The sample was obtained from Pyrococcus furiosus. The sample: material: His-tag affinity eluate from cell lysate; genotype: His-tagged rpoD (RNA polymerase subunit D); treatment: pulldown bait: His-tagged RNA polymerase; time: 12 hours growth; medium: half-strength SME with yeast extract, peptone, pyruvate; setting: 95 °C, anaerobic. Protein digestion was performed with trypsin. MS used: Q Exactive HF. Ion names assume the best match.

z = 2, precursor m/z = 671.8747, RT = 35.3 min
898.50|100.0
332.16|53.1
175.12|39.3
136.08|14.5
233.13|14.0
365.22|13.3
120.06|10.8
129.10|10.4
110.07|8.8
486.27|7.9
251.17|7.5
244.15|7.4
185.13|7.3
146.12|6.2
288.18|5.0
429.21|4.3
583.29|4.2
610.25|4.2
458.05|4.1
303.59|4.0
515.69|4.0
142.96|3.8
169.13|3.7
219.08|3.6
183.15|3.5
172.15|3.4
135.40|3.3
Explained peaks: {"175.12": "y1", "486.27": "y4", "898.50": "y8", "185.13": "b2", "332.16": "b3", "219.08": "int(AM(ox))"}
Rank 1: LAM(ox)IPLTTPVDR
Conf.: very likely, 90%
Other possibilities: none close
Modifications: oxidation on M3 | Elemental formula: C59H103N15O18S | Mass error: +1.7 ppm | From protein: DNA-directed RNA polymerase subunit Rpo3 (rpo3, Q8U0E4) | Residues: 65-76 | Protein's organism: Pyrococcus furiosus